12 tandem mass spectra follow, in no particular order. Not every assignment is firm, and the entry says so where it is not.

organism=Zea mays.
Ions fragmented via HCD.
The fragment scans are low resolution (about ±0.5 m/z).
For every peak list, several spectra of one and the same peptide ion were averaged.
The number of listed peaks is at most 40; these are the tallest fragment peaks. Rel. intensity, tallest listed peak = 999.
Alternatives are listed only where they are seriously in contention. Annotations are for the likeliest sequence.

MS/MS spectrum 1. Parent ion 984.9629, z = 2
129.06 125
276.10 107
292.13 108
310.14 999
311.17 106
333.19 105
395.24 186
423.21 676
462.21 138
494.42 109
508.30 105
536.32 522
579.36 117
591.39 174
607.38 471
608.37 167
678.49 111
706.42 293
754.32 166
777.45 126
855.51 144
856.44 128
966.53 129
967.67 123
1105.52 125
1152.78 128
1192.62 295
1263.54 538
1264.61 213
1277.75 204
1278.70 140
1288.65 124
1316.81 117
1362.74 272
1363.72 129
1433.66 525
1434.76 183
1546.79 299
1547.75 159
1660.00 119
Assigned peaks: 276.10 is y(2) +EK, 333.19 is y(3) +G, 462.21 is y(4) +E, 591.39 is y(5) +E, 754.32 is y(6) +Y, 855.51 is y(7) +T, 1105.52 is y(9) +SY, 1192.62 is y(10) +S, 1263.54 is y(11) +A, 1362.74 is y(12) +V, 1433.66 is y(13) +A, 1546.79 is y(14) +L, 1660.00 is y(15) +L, 310.14 is b(3) +DGH, 423.21 is b(4) +L, 536.32 is b(5) +L, 607.38 is b(6) +A, 706.42 is b(7) +V, 777.45 is b(8) +A, 129.06 is y(1)-H2O, 292.13 is b(3)-H2O, 395.24 is a(4), 508.30 is a(5), 579.36 is a(6), 678.49 is a(7), 608.37 is b(6) 13C, 1264.61 is y(11) 13C, 1363.72 is y(12) 13C, 1434.76 is y(13) 13C, 1547.75 is y(14) 13C
Peptide call: DGHLLAVASSYTYEEGEK [99%]
Order not shown by the fragments: D1-H3, S10-Y11, E17-K18

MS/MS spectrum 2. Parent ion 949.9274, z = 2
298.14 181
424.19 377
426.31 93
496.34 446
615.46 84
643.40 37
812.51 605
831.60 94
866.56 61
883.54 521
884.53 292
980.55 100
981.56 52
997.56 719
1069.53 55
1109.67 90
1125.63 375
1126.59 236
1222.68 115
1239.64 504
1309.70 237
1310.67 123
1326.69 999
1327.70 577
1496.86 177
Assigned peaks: 496.34 is y(4), 812.51 is y(7) +TSQ, 883.54 is y(8) +A, 997.56 is y(9) +N, 1125.63 is y(10) +Q, 1239.64 is y(11) +N, 1326.69 is y(12) +S, 1496.86 is y(14) +GL, 866.56 is y(8)-NH3, 980.55 is y(9)-NH3, 1222.68 is y(11)-NH3, 1309.70 is y(12)-NH3, 298.14 is b(3)-H2O, 643.40 is b(7)-NH3, 1069.53 is b(11)-H2O, 884.53 is y(8) 13C, 981.56 is y(9)-NH3 13C, 1126.59 is y(10) 13C, 1310.67 is y(12)-NH3 13C, 1327.70 is y(12) 13C
Peptide call: EADSGLSNQNATSQAYSR [90%]
Order not shown by the fragments: E1-S4, G5-L6, T12-Q14, A15-R18

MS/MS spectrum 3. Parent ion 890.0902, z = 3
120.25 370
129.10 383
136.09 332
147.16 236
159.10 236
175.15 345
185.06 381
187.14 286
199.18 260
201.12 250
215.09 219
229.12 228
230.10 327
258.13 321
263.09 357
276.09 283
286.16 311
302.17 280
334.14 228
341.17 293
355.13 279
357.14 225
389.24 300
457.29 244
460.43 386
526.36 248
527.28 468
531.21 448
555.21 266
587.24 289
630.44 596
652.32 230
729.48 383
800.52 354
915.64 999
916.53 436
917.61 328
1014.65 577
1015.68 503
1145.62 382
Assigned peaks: 147.16 is y(1) +K, 276.09 is y(2) +E, 389.24 is y(3) +L, 460.43 is y(4) +A, 531.21 is y(5) +A, 630.44 is y(6) +V, 729.48 is y(7) +V, 800.52 is y(8) +A, 915.64 is y(9) +D, 1014.65 is y(10) +V, 1145.62 is y(11) +M, 230.10 is b(2) +DN, 129.10 is y(1)-H2O, 555.21 is b(6)-NH3, 120.25 is Imm-F, 136.09 is Imm-Y, 916.53 is y(9) 13C
Peptide call: DNGN(deam)GLNYNNLFDAMVDAVVAALEK [35%] / DN(deam)GNGLNYNNLFDAMVDAVVAALEK [25%] / DNGNGLNYN(deam)NLFDAMVDAVVAALEK [15%] / DNGNGLNYNN(deam)LFDAMVDAVVAALEK [10%] / another sequence or form [15%]

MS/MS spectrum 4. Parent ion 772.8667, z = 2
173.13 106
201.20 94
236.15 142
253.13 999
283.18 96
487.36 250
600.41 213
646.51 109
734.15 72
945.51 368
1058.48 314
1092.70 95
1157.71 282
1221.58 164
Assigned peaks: 487.36 is y(4), 600.41 is y(5) +I, 945.51 is y(8) +TDE, 1092.70 is y(9) +M(ox), 1221.58 is y(10) +E, 253.13 is b(2) +DH, 1058.48 is b(9), 1157.71 is b(10) +V, 236.15 is b(2)-NH3
Peptide call: DHAEM(ox)TDEIVQLK [99%]
Order not shown by the fragments: D1-H2, T6-E8, Q11-K13

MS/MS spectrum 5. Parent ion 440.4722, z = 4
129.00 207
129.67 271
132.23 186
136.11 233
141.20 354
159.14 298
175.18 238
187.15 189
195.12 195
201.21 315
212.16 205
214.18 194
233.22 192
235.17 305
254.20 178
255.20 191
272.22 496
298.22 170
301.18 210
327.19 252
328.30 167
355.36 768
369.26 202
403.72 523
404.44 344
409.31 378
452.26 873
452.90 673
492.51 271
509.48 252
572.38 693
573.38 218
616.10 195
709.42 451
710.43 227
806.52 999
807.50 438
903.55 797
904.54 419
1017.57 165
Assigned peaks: 175.18 is y(1) +R, 272.22 is y(2) +P, 409.31 is y(3) +H, 572.38 is y(4) +Y, 709.42 is y(5) +H, 355.36 is y(5)++, 806.52 is y(6) +P, 403.72 is y(6)++, 903.55 is y(7) +P, 452.26 is y(7)++, 1017.57 is y(8) +N, 509.48 is y(8)++, 616.10 is y(11)++ +GGV, 187.15 is b(2) +AD, 254.20 is y(2)-H2O, 255.20 is y(2)-NH3, 369.26 is b(4)-H2O, 159.14 is a(2), 136.11 is Imm-Y, 573.38 is y(4) 13C, 710.43 is y(5) 13C, 807.50 is y(6) 13C, 904.54 is y(7) 13C
Peptide call: ADLSAAGGVNPPHYHPR [99%]
Order not shown by the fragments: A1-D2, L3-A6, G7-V9

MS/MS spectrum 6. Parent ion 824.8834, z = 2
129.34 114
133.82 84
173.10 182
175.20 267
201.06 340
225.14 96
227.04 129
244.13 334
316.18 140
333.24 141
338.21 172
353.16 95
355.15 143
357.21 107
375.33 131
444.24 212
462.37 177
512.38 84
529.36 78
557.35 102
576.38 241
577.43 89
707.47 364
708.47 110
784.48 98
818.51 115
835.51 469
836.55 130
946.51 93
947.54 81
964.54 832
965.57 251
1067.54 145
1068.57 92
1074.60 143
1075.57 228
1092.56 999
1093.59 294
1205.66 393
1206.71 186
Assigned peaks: 175.20 is y(1) +R, 375.33 is y(3) +SI, 462.37 is y(4) +S, 576.38 is y(5) +N, 707.47 is y(6) +M, 835.51 is y(7) +Q, 964.54 is y(8) +E, 1092.56 is y(9) +Q, 1205.66 is y(10) +L, 201.06 is b(2) +AE, 316.18 is b(3) +D, 444.24 is b(4) +Q, 557.35 is b(5) +L, 357.21 is y(3)-H2O, 818.51 is y(7)-NH3, 946.51 is y(8)-H2O, 1074.60 is y(9)-H2O, 1075.57 is y(9)-NH3, 173.10 is a(2), 529.36 is a(5), 577.43 is y(5) 13C, 708.47 is y(6) 13C, 836.55 is y(7) 13C, 965.57 is y(8) 13C, 1093.59 is y(9) 13C, 1206.71 is y(10) 13C
Peptide call: AEDQLQEQMNSSIR [99%]
Order not shown by the fragments: A1-E2, S12-I13

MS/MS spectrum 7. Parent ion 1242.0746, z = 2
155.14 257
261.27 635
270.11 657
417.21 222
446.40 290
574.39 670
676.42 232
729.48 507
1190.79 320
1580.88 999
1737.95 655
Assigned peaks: 261.27 is y(2) +NK, 574.39 is y(5) +EAL, 1580.88 is y(14), 446.40 is b(5), 676.42 is b(7) +ET, 155.14 is b(2)-H2O, 270.11 is b(3)-H2O, 729.48 is b(8)-H2O
Peptide call: ATDASETAGVDEFAQSLTDEALNK [60%] / another sequence or form [40%]

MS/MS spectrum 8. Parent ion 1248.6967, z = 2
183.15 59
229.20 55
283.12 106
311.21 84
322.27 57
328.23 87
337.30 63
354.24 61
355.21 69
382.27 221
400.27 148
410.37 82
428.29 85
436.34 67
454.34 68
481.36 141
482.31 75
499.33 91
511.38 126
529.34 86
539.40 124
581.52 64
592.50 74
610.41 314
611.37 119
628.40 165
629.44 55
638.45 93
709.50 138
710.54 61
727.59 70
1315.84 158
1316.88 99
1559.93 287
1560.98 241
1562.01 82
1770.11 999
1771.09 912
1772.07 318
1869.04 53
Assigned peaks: 322.27 is y(2) +FR, 1315.84 is y(13), 1559.93 is y(15) +PF, 1770.11 is y(17) +PL, 1869.04 is y(18) +V, 400.27 is b(5), 499.33 is b(6) +V, 628.40 is b(7) +E, 727.59 is b(8) +V, 183.15 is b(3)-NH3, 283.12 is b(4)-H2O, 382.27 is b(5)-H2O, 481.36 is b(6)-H2O, 709.50 is b(8)-H2O, 629.44 is b(7) 13C, 710.54 is b(8)-H2O 13C, 1316.88 is y(13) 13C, 1560.98 is y(15) 13C, 1771.09 is y(17) 13C
Peptide call: AGATVVEVPLPFPVASAVAVVAEFR [90%]
Order not shown by the fragments: A1-V5, P9-L10, P11-F12, P13-E23, F24-R25

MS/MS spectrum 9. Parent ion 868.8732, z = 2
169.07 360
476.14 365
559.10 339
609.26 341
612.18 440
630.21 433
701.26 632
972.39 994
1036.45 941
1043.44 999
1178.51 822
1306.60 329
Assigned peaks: 476.14 is y(4), 1036.45 is y(10), 1178.51 is y(12) +AA, 1306.60 is y(14) +GA, 559.10 is b(6), 630.21 is b(7) +A, 701.26 is b(8) +A, 972.39 is b(11) +EAA, 1043.44 is b(12) +A, 169.07 is b(2)-H2O, 612.18 is b(7)-H2O
Peptide call: EGDEGAAAEAAAM(ox)AAETR [90%]
Order not shown by the fragments: E1-E4, G5-A6, E9-A11, M13-A14, A15-R18

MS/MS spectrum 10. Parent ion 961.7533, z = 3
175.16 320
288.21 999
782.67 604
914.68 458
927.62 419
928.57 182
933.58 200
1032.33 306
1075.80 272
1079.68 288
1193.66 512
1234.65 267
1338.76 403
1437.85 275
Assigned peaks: 175.16 is y(1) +R, 288.21 is y(2) +L, 927.62 is y(7), 1193.66 is y(9) +HE, 782.67 is y(13)++, 914.68 is b(17)++, 1075.80 is y(19)-H2O++, 928.57 is y(7) 13C
Peptide call: DWEDGLSESDADGSLLHEHWNSDLR [90%]
Order not shown by the fragments: D1-D12, G13-L16, H19-D23

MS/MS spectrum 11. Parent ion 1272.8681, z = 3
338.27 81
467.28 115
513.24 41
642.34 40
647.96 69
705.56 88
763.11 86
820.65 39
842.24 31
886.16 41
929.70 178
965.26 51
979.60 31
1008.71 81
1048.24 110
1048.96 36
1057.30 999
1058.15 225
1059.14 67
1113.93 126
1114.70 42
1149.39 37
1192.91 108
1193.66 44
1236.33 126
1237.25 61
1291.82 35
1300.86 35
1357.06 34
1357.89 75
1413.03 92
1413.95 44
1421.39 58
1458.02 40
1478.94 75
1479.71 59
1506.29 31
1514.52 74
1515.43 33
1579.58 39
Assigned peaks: 338.27 is y(2) +YR, 467.28 is y(3) +E, 763.11 is y(12)++, 929.70 is y(15)++ +SMD, 1008.71 is y(17)++ +SA, 1057.30 is y(18)++ +P, 705.56 is y(18)+++, 1113.93 is y(19)++ +L, 1149.39 is y(20)++ +A, 1192.91 is y(21)++ +S, 1236.33 is y(22)++ +S, 1300.86 is y(23)++ +Q, 1357.89 is y(24)++ +N, 1514.52 is y(27)++ +ADQ, 513.24 is b(6)-H2O, 642.34 is b(7)-H2O, 842.24 is b(9)-H2O, 1413.03 is y(25)-H2O++ or y(25)-NH3++
Peptide call: DGAGTEEEADQNQSSALPSASMDDDSIDRQ(deam)LDEYR [85%] / DGAGTEEEADQNQ(deam)SSALPSASMDDDSIDRQLDEYR [5%] / DGAGTEEEADQ(deam)NQSSALPSASMDDDSIDRQLDEYR [5%]
Order not shown by the fragments: D1-E8, A9-Q11, S19-A20, S21-D23, D24-D32, Y34-R35

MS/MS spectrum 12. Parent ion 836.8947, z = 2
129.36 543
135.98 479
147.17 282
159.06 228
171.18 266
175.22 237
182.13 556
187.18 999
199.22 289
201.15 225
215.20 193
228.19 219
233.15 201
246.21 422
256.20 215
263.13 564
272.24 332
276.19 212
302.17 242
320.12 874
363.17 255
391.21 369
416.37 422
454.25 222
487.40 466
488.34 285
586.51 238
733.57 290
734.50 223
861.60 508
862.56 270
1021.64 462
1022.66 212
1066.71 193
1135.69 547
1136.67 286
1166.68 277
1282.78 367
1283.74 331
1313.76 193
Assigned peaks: 147.17 is y(1) +K, 246.21 is y(2) +V, 416.37 is y(4) +GI, 487.40 is y(5) +A, 586.51 is y(6) +V, 733.57 is y(7) +F, 861.60 is y(9) +GA, 1021.64 is y(10) +C(cam), 1135.69 is y(11) +N, 1282.78 is y(12) +F, 263.13 is b(2) +DM(ox), 320.12 is b(3) +G, 391.21 is b(4) +A, 228.19 is y(2)-H2O, 302.17 is b(3)-H2O, 363.17 is a(4), 862.56 is y(9) 13C, 1022.66 is y(10) 13C, 1136.67 is y(11) 13C, 1283.74 is y(12) 13C
Peptide call: DM(ox)GAFNC(cam)GAFVAGIVK [99%]
Order not shown by the fragments: D1-M2, G8-A9, G13-I14